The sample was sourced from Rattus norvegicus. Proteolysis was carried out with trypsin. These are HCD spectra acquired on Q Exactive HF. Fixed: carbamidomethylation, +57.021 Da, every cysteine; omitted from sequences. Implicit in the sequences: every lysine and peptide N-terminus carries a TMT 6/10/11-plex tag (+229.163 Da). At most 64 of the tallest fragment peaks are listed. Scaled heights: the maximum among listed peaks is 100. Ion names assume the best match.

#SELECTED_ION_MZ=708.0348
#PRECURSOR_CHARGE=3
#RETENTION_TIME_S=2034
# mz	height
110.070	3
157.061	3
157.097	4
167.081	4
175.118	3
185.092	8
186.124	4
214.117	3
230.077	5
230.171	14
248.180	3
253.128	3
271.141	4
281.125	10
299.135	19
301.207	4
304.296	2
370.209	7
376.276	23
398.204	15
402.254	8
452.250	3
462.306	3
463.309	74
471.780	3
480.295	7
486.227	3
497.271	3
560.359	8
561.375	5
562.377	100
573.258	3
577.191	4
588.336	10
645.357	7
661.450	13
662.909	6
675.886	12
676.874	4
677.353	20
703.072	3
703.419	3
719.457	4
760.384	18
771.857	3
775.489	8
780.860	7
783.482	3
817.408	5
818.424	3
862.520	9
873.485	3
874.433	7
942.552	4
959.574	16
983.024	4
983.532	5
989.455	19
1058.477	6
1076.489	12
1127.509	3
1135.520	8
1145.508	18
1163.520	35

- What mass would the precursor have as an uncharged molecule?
  From (m/z − 1.00728) × 3 we get 2121.083 Da.

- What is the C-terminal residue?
  Residue: lysine (K).

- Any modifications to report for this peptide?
  The answer is no.

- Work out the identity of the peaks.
  562.377 [y3], 463.309 [y2], 1163.520 [b10], 376.276 [y1], 989.455 [b8], 299.135 [int. PSN], 760.384 [b5], 1145.508 [b10-18], 959.574 [y7], 398.204 [int. PSNV], 230.171 [intact tag], 661.450 [y4], 1076.489 [b9], 281.125 [int. PSN-18], 588.336 [b3], 862.520 [y6], 775.489 [y5], 402.254 [b2], 185.092 [int. SP], 1135.520 [a10], 645.357 [b4], 480.295 [y7^2], 874.433 [b7], 1058.477 [b9-18], 817.408 [b6], 230.077 [int. GDG], 942.552 [y7-17], 157.097 [int. SP-28], 186.124 [int. NV-28], 167.081 [int. SP-18], 301.207 [b1], 471.780 [y7-17^2], 497.271 [int. PSNVV], 214.117 [int. NV]

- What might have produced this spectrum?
  ATWGDGGDSSPSNVVSK
How sure: 99%

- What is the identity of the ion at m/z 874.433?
  At m/z 874.433: b7, corresponding to the first 7 residues (ATWGDGG), charge 1+.

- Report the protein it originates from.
  Synaptosomal-associated protein 23 (Snap23, O70377), residues 101 to 117.

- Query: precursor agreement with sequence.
  Against the calculated m/z of 708.0321, the error is +3.8 ppm.

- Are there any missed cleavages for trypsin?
  No site was missed.